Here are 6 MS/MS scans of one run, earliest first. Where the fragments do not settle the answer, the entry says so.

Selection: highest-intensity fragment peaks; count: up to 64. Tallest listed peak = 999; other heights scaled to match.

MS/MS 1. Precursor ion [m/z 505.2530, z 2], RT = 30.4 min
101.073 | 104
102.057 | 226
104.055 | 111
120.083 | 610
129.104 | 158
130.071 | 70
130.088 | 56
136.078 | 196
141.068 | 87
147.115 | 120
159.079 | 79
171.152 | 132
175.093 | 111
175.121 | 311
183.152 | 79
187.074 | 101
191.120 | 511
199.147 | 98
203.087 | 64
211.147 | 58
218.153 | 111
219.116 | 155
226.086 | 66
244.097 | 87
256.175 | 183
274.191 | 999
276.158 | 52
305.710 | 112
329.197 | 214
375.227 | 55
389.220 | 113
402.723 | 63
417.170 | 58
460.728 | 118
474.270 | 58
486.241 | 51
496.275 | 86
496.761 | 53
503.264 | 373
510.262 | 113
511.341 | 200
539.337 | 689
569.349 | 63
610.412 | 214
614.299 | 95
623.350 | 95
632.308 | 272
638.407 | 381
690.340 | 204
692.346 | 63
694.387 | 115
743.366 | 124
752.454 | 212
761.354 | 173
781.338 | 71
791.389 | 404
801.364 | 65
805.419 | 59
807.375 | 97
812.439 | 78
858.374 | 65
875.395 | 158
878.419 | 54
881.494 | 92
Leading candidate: AFTGEEVEK (very high)
Fragment ions:
101.073 | 104 ?
102.057 | 226 imm. E
104.055 | 111 ?
120.083 | 610 imm. F
129.104 | 158 y1-H2O
130.071 | 70 ?
130.088 | 56 y1-NH3
136.078 | 196 ?
141.068 | 87 ?
147.115 | 120 y1
159.079 | 79 ?
171.152 | 132 ?
175.093 | 111 ?
175.121 | 311 ?
183.152 | 79 ?
187.074 | 101 ?
191.120 | 511 a2
199.147 | 98 ?
203.087 | 64 ?
211.147 | 58 ?
218.153 | 111 ?
219.116 | 155 b2
226.086 | 66 ?
244.097 | 87 ?
256.175 | 183 ?
274.191 | 999 ?
276.158 | 52 y2
305.710 | 112 ?
329.197 | 214 ?
375.227 | 55 y3
389.220 | 113 ?
402.723 | 63 ?
417.170 | 58 internal-TGEE
460.728 | 118 y8-H2O++
474.270 | 58 ?
486.241 | 51 ?
496.275 | 86 ?
496.761 | 53 ?
503.264 | 373 ?
510.262 | 113 ?
511.341 | 200 ?
539.337 | 689 ?
569.349 | 63 ?
610.412 | 214 ?
614.299 | 95 ?
623.350 | 95 ?
632.308 | 272 ?
638.407 | 381 ?
690.340 | 204 y6
692.346 | 63 ?
694.387 | 115 ?
743.366 | 124 ?
752.454 | 212 ?
761.354 | 173 ?
781.338 | 71 ?
791.389 | 404 y7
801.364 | 65 ?
805.419 | 59 ?
807.375 | 97 ?
812.439 | 78 ?
858.374 | 65 ?
875.395 | 158 ?
878.419 | 54 ?
881.494 | 92 ?
Probably co-isolated: ATRPLVNEENDVR (3+, m/z 504.94): 175.121 (y1), 274.191 (y2), 329.197 (b3), 389.220 (y3), 503.264 (y4), 539.337 (b5), 632.308 (y5), 638.407 (b6), 752.454 (b7), 761.354 (y6), 875.395 (y7), 881.494 (b8)

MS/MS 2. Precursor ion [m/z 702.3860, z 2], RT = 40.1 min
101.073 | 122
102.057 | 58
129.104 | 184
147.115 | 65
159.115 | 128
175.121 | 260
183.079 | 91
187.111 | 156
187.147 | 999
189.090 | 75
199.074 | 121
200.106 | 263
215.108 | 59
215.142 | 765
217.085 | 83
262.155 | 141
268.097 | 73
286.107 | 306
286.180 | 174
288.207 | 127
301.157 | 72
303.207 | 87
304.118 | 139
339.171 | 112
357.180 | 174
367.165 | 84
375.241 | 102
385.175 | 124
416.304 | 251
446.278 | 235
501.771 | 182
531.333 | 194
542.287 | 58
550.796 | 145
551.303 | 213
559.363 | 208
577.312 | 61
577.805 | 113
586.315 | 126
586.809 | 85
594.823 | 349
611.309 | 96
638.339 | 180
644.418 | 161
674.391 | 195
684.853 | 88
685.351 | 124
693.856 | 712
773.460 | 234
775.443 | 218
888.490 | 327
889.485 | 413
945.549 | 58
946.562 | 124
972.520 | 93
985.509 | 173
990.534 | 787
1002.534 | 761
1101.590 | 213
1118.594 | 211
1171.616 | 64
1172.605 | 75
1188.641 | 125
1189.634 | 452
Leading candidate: TLAQTNTDIALSR (very high)
Fragment ions:
101.073 | 122 imm. Q
102.057 | 58 ?
129.104 | 184 ?
147.115 | 65 ?
159.115 | 128 ?
175.121 | 260 y1
183.079 | 91 ?
187.111 | 156 ?
187.147 | 999 a2
189.090 | 75 ?
199.074 | 121 ?
200.106 | 263 internal-AQ
215.108 | 59 ?
215.142 | 765 b2
217.085 | 83 ?
262.155 | 141 y2
268.097 | 73 ?
286.107 | 306 ?
286.180 | 174 b3
288.207 | 127 ?
301.157 | 72 internal-AQT
303.207 | 87 ?
304.118 | 139 ?
339.171 | 112 ?
357.180 | 174 ?
367.165 | 84 ?
375.241 | 102 y3
385.175 | 124 ?
416.304 | 251 ?
446.278 | 235 y4
501.771 | 182 ?
531.333 | 194 ?
542.287 | 58 ?
550.796 | 145 y10-H2O++
551.303 | 213 ?
559.363 | 208 y5
577.312 | 61 ?
577.805 | 113 ?
586.315 | 126 y11-H2O++
586.809 | 85 y11-NH3++
594.823 | 349 ?
611.309 | 96 ?
638.339 | 180 ?
644.418 | 161 ?
674.391 | 195 y6
684.853 | 88 ?
685.351 | 124 ?
693.856 | 712 ?
773.460 | 234 ?
775.443 | 218 y7
888.490 | 327 ?
889.485 | 413 y8
945.549 | 58 ?
946.562 | 124 ?
972.520 | 93 y9-H2O
985.509 | 173 ?
990.534 | 787 y9
1002.534 | 761 ?
1101.590 | 213 ?
1118.594 | 211 y10
1171.616 | 64 y11-H2O
1172.605 | 75 y11-NH3
1188.641 | 125 ?
1189.634 | 452 y11
Probably co-isolated: ESSVNDEIDKLR (2+, m/z 702.86): 217.085 (b2), 288.207 (y2), 304.118 (b3), 416.304 (y3), 531.333 (y4), 644.418 (y5), 773.460 (y6), 888.490 (y7), 1002.534 (y8), 1188.641 (y10)

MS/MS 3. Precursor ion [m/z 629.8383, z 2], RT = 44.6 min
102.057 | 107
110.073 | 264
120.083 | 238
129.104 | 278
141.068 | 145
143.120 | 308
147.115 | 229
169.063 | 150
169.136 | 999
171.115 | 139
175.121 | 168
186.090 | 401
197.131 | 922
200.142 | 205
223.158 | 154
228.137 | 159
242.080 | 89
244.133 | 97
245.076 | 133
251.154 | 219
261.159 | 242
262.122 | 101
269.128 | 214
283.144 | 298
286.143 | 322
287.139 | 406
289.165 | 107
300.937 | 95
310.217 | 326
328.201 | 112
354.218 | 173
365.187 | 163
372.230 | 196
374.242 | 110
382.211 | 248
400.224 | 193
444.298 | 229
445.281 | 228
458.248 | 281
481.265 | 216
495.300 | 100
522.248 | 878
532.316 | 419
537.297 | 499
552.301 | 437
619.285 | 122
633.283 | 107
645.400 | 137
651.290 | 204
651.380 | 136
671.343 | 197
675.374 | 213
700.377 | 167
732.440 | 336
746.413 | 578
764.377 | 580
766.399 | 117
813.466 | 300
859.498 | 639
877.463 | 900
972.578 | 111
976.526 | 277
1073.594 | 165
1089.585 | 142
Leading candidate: ANPVILEPMM[Oxidation]K (low) / ANPVILEPM[Oxidation]MK (low)
Fragment ions for the first candidate:
102.057 | 107 imm. E
110.073 | 264 ?
120.083 | 238 ?
129.104 | 278 y1-H2O
141.068 | 145 ?
143.120 | 308 ?
147.115 | 229 y1
169.063 | 150 b2-NH3
169.136 | 999 ?
171.115 | 139 ?
175.121 | 168 ?
186.090 | 401 b2
197.131 | 922 ?
200.142 | 205 ?
223.158 | 154 ?
228.137 | 159 ?
242.080 | 89 ?
244.133 | 97 ?
245.076 | 133 ?
251.154 | 219 ?
261.159 | 242 ?
262.122 | 101 ?
269.128 | 214 ?
283.144 | 298 b3
286.143 | 322 ?
287.139 | 406 ?
289.165 | 107 ?
300.937 | 95 ?
310.217 | 326 internal-PVI
328.201 | 112 ?
354.218 | 173 a4
365.187 | 163 b4-NH3
372.230 | 196 ?
374.242 | 110 ?
382.211 | 248 b4
400.224 | 193 ?
444.298 | 229 ?
445.281 | 228 ?
458.248 | 281 y4-CH4SO
481.265 | 216 ?
495.300 | 100 b5
522.248 | 878 y4
532.316 | 419 ?
537.297 | 499 y9++
552.301 | 437 ?
619.285 | 122 ?
633.283 | 107 y5-H2O
645.400 | 137 ?
651.290 | 204 y5
651.380 | 136 ?
671.343 | 197 ?
675.374 | 213 ?
700.377 | 167 y6-CH4SO
732.440 | 336 ?
746.413 | 578 ?
764.377 | 580 y6
766.399 | 117 ?
813.466 | 300 y7-CH4SO
859.498 | 639 ?
877.463 | 900 y7
972.578 | 111 ?
976.526 | 277 y8
1073.594 | 165 y9
1089.585 | 142 ?
Probably co-isolated: ATNILATENALK (2+, m/z 629.86): 287.139 (b3), 400.224 (b4), 445.281 (y4), 675.374 (y6), 746.413 (y7), 859.498 (y8), 972.578 (y9)

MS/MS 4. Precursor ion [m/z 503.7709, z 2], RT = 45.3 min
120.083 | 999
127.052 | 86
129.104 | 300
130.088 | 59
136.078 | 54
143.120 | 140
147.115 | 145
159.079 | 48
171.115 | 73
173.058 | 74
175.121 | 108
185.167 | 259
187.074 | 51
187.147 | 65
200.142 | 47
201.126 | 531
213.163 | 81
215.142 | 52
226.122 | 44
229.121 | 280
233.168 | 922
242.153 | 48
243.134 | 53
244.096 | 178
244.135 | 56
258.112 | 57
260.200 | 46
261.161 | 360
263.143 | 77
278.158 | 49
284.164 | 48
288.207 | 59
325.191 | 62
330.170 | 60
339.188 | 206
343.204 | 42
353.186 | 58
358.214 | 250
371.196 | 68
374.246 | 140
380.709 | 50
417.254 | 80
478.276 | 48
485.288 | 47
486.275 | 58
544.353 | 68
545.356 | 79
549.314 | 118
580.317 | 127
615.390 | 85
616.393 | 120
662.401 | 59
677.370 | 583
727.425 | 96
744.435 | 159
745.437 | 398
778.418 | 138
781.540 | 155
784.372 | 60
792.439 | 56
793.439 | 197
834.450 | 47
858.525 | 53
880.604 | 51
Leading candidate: DLTPYLER (very high)
Fragment ions:
120.083 | 999 ?
127.052 | 86 ?
129.104 | 300 ?
130.088 | 59 ?
136.078 | 54 imm. Y
143.120 | 140 ?
147.115 | 145 ?
159.079 | 48 ?
171.115 | 73 ?
173.058 | 74 ?
175.121 | 108 y1
185.167 | 259 ?
187.074 | 51 ?
187.147 | 65 ?
200.142 | 47 ?
201.126 | 531 a2
213.163 | 81 ?
215.142 | 52 ?
226.122 | 44 ?
229.121 | 280 b2
233.168 | 922 ?
242.153 | 48 ?
243.134 | 53 ?
244.096 | 178 ?
244.135 | 56 ?
258.112 | 57 ?
260.200 | 46 ?
261.161 | 360 ?
263.143 | 77 ?
278.158 | 49 ?
284.164 | 48 ?
288.207 | 59 ?
325.191 | 62 ?
330.170 | 60 b3
339.188 | 206 y5++
343.204 | 42 ?
353.186 | 58 ?
358.214 | 250 ?
371.196 | 68 ?
374.246 | 140 ?
380.709 | 50 y6-H2O++
417.254 | 80 y3
478.276 | 48 ?
485.288 | 47 ?
486.275 | 58 ?
544.353 | 68 ?
545.356 | 79 ?
549.314 | 118 ?
580.317 | 127 y4
615.390 | 85 ?
616.393 | 120 ?
662.401 | 59 ?
677.370 | 583 y5
727.425 | 96 ?
744.435 | 159 ?
745.437 | 398 ?
778.418 | 138 y6
781.540 | 155 ?
784.372 | 60 ?
792.439 | 56 ?
793.439 | 197 ?
834.450 | 47 ?
858.525 | 53 ?
880.604 | 51 ?
Probably co-isolated: GDGDIASLMK (2+, m/z 503.76): 147.115 (y1), 173.058 (b2), 278.158 (y2), 478.276 (y4), 549.314 (y5), 662.401 (y6), 834.450 (y8)

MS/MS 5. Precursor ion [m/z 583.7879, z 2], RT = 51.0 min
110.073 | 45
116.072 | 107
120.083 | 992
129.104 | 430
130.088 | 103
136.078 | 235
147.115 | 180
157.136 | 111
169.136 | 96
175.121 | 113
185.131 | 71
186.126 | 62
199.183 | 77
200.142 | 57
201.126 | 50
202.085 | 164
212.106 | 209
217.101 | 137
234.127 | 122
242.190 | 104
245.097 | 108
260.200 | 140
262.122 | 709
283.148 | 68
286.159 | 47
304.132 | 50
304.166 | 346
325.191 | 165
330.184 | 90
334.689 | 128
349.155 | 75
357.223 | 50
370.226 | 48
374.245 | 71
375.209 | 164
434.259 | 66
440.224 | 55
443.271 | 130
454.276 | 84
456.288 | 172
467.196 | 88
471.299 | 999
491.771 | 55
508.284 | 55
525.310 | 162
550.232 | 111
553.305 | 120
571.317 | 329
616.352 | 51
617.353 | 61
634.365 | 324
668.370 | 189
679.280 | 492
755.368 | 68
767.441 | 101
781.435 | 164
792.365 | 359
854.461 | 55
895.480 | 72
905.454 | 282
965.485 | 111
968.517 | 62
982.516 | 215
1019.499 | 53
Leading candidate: FNLIEMDER (very high)
Fragment ions:
110.073 | 45 ?
116.072 | 107 ?
120.083 | 992 imm. F
129.104 | 430 ?
130.088 | 103 ?
136.078 | 235 ?
147.115 | 180 ?
157.136 | 111 ?
169.136 | 96 ?
175.121 | 113 y1
185.131 | 71 ?
186.126 | 62 ?
199.183 | 77 ?
200.142 | 57 ?
201.126 | 50 ?
202.085 | 164 ?
212.106 | 209 ?
217.101 | 137 ?
234.127 | 122 a2
242.190 | 104 ?
245.097 | 108 b2-NH3
260.200 | 140 ?
262.122 | 709 b2
283.148 | 68 ?
286.159 | 47 ?
304.132 | 50 ?
304.166 | 346 y2
325.191 | 165 ?
330.184 | 90 ?
334.689 | 128 ?
349.155 | 75 ?
357.223 | 50 ?
370.226 | 48 ?
374.245 | 71 ?
375.209 | 164 b3
434.259 | 66 ?
440.224 | 55 ?
443.271 | 130 ?
454.276 | 84 ?
456.288 | 172 ?
467.196 | 88 ?
471.299 | 999 ?
491.771 | 55 ?
508.284 | 55 ?
525.310 | 162 ?
550.232 | 111 y4
553.305 | 120 ?
571.317 | 329 ?
616.352 | 51 ?
617.353 | 61 ?
634.365 | 324 ?
668.370 | 189 ?
679.280 | 492 y5
755.368 | 68 ?
767.441 | 101 ?
781.435 | 164 ?
792.365 | 359 y6
854.461 | 55 ?
895.480 | 72 ?
905.454 | 282 y7
965.485 | 111 ?
968.517 | 62 ?
982.516 | 215 ?
1019.499 | 53 y8
Probably co-isolated: LKVDDPVSNFYPNLK (3+, m/z 583.65): 147.115 (y1), 242.190 (b2), 260.200 (y2), 374.245 (y3), 456.288 (b4), 471.299 (y4), 571.317 (b5), 634.365 (y5), 668.370 (b6), 767.441 (b7), 781.435 (y6), 895.480 (y7), 968.517 (b9), 982.516 (y8)

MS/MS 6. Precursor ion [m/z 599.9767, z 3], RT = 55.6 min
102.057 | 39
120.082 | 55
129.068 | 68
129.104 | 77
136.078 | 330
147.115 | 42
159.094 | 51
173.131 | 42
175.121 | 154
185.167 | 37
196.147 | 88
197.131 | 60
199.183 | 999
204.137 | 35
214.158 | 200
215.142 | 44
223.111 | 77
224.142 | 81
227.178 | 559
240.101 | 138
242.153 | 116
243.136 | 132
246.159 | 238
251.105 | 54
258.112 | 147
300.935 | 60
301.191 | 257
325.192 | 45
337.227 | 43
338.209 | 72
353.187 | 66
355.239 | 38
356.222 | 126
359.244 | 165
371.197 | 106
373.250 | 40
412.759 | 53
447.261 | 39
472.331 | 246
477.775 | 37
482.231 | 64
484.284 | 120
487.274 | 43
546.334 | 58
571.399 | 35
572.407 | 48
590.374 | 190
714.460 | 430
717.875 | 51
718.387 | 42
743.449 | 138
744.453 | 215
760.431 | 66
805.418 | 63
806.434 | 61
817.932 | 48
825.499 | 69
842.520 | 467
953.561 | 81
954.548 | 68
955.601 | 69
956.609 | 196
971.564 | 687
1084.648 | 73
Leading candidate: YSISELKDFEVWPGK (high)
Fragment ions:
102.057 | 39 imm. E
120.082 | 55 imm. F
129.068 | 68 ?
129.104 | 77 y1-H2O
136.078 | 330 imm. Y
147.115 | 42 y1
159.094 | 51 imm. W
173.131 | 42 ?
175.121 | 154 ?
185.167 | 37 ?
196.147 | 88 ?
197.131 | 60 ?
199.183 | 999 ?
204.137 | 35 y2
214.158 | 200 ?
215.142 | 44 ?
223.111 | 77 a2
224.142 | 81 ?
227.178 | 559 ?
240.101 | 138 ?
242.153 | 116 ?
243.136 | 132 ?
246.159 | 238 ?
251.105 | 54 b2
258.112 | 147 ?
300.935 | 60 ?
301.191 | 257 y3
325.192 | 45 ?
337.227 | 43 ?
338.209 | 72 ?
353.187 | 66 ?
355.239 | 38 ?
356.222 | 126 ?
359.244 | 165 ?
371.197 | 106 ?
373.250 | 40 ?
412.759 | 53 ?
447.261 | 39 ?
472.331 | 246 ?
477.775 | 37 ?
482.231 | 64 ?
484.284 | 120 ?
487.274 | 43 y4
546.334 | 58 ?
571.399 | 35 ?
572.407 | 48 ?
590.374 | 190 ?
714.460 | 430 ?
717.875 | 51 y12++
718.387 | 42 ?
743.449 | 138 ?
744.453 | 215 ?
760.431 | 66 ?
805.418 | 63 ?
806.434 | 61 ?
817.932 | 48 y14++
825.499 | 69 ?
842.520 | 467 ?
953.561 | 81 ?
954.548 | 68 ?
955.601 | 69 ?
956.609 | 196 ?
971.564 | 687 ?
1084.648 | 73 ?
Probably co-isolated: LLEQIELIAR (2+, m/z 599.37): 175.121 (y1), 227.178 (b2), 246.159 (y2), 356.222 (b3), 359.244 (y3), 472.331 (y4), 484.284 (b4), 714.460 (y6), 842.520 (y7), 971.564 (y8), 1084.648 (y9)

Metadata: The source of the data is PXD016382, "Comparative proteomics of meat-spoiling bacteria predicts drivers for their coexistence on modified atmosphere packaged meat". Experimental condition: material: bacterial cells; medium: meat simulation medium; time: exponential growth phase. The enzyme used for digestion was trypsin. Acquisition: HCD on Q Exactive HF-X.